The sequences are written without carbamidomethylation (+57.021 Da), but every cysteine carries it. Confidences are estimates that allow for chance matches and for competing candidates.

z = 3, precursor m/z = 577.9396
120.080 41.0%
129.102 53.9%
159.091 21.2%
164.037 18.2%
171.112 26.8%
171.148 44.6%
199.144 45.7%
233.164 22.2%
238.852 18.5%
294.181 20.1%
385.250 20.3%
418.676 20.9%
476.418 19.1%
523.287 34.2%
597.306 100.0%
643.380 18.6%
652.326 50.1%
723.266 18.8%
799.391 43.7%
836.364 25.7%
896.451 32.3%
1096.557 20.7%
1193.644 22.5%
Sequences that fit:
  IGCKFDDPFETQFK - 90%
Modifications: only the fixed ones
Matched intensity: 47%
Bond coverage: 6 of 13
Taxon: Caenorhabditis elegans
Order not shown by the fragments: I1-G2, C3-D7, T11-Q12, F13-K14
Assignments:
294.181	y2
523.287	y4
652.326	y5
799.391	y6
896.451	y7
171.112	b2
836.364	b7
418.676	b7^2
129.102	y1-H2O
120.080	F immonium

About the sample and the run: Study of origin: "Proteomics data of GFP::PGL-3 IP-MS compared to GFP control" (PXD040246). The biological material was derived from Caenorhabditis elegans. Conditions of this sample: material: embryos; treatment: heat stress (26 °C); extract: GFP-Trap immunoprecipitation. The proteins were cleaved with trypsin. For these measurements the instrument was Orbitrap Exploris 480 and fragmentation was done by HCD.